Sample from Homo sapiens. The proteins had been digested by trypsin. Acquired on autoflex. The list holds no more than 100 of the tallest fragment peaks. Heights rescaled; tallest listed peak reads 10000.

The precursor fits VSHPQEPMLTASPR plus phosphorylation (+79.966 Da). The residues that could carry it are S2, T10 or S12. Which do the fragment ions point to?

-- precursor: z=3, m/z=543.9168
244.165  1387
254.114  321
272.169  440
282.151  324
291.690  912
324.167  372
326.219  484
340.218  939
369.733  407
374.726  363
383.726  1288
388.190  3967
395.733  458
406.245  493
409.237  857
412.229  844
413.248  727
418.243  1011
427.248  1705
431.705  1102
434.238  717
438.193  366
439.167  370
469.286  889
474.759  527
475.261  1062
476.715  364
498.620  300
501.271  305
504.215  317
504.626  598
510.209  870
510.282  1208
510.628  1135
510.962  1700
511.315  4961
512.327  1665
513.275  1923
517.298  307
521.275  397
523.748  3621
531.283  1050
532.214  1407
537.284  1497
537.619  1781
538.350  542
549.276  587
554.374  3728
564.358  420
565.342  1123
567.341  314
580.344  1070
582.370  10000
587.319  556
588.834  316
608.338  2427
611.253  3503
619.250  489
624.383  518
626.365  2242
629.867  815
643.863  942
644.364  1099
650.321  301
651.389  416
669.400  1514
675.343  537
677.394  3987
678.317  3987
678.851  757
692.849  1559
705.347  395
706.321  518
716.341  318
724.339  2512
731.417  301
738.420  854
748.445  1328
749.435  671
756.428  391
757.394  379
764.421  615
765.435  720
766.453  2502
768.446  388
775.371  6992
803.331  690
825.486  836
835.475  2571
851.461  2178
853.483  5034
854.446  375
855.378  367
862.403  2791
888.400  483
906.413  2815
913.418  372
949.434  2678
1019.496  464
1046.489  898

S12 is the site: VSHPQEPMLTAS[+79.9663]PR. The assignment to S12 agrees with y3 at 439.167 and y4 at 510.209, while the assignment to T10 does not. b7++ at 388.190, b6 at 678.317 and b7 at 775.371 can be explained by S12 but not by S2.

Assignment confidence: confident
Fragment assignments: y2 at 272.169, y3 at 439.167, y4 at 510.209, y5 at 611.253, y6 at 724.339, y7 at 855.378, y8++ at 476.715, b3 at 324.167, b5 at 549.276, b6 at 678.317, b7 at 775.371, b7++ at 388.190, b8 at 906.413, b9 at 1019.496, y4-H3PO4 at 412.229, y5-H3PO4 at 513.275, y6-H3PO4 at 626.365, y6-H2O at 706.321, y7-H3PO4 at 757.394, y8-H3PO4 at 854.446, b8-H2O at 888.400, a6 at 650.321